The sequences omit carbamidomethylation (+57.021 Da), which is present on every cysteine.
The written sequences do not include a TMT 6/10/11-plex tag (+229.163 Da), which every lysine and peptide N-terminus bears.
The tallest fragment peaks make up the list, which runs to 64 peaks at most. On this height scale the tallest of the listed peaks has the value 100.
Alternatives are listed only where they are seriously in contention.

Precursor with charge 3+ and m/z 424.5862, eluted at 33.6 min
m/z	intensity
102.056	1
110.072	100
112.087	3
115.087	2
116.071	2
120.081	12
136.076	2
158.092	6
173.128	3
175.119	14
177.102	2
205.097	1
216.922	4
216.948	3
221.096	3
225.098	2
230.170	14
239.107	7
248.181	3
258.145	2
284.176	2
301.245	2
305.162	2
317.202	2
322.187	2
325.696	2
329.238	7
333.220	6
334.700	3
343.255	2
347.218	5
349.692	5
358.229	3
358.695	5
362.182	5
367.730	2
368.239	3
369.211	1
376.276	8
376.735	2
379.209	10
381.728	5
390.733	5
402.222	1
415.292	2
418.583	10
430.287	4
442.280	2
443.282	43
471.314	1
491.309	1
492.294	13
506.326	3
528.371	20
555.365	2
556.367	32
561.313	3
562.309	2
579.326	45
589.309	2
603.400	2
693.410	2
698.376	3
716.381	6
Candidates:
1. VNIHSIGFR (99%)
Modified residues: only the fixed ones
Monoisotopic mass: 1270.7349 Da
Share of listed intensity explained: 82%
Bonds covered: 8 of 8
Protein match: Galectin-8 (Lgals8, Q62665)
Location: 143-151
Species: Rattus norvegicus
Observed mass: 1270.737 Da
Order taken from the database: none
Labelled peaks:
102.056	1	none
110.072	100	H immonium
112.087	3	R-NH3 immonium
115.087	2	none
116.071	2	none
120.081	12	F immonium
136.076	2	none
158.092	6	y1-NH3
173.128	3	none
175.119	14	y1
177.102	2	GF-CO internal
205.097	1	GF internal
216.922	4	none
216.948	3	none
221.096	3	none
225.098	2	HS internal
230.170	14	whole tag
239.107	7	none
248.181	3	none
258.145	2	SIG internal
284.176	2	none
301.245	2	a1
305.162	2	y2-NH3
317.202	2	none
322.187	2	y2
325.696	2	none
329.238	7	b1
333.220	6	none
334.700	3	none
343.255	2	none
347.218	5	b4^2
349.692	5	y6-H2O^2
358.229	3	none
358.695	5	y6^2
362.182	5	y3-NH3
367.730	2	none
368.239	3	none
369.211	1	none
376.276	8	none
376.735	2	none
379.209	10	y3
381.728	5	b5-H2O^2
390.733	5	b5^2
402.222	1	none
415.292	2	a2
418.583	10	prec-H2O^3
430.287	4	none
442.280	2	none
443.282	43	b2
471.314	1	none
491.309	1	none
492.294	13	y4
506.326	3	none
528.371	20	a3
555.365	2	none
556.367	32	b3
561.313	3	y5-H2O
562.309	2	none
579.326	45	y5
589.309	2	none
603.400	2	none
693.410	2	none
698.376	3	y6-H2O
716.381	6	y6

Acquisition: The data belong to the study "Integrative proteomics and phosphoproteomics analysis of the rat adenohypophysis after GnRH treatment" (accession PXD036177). Sampled organism(s): Rattus norvegicus. Sample conditions: material: adenohypophysis; multiplexed conditions: negative control and GnRH (gonadorelin) treated. The peptides result from digestion with trypsin. Run on Q Exactive HF, fragmented with HCD.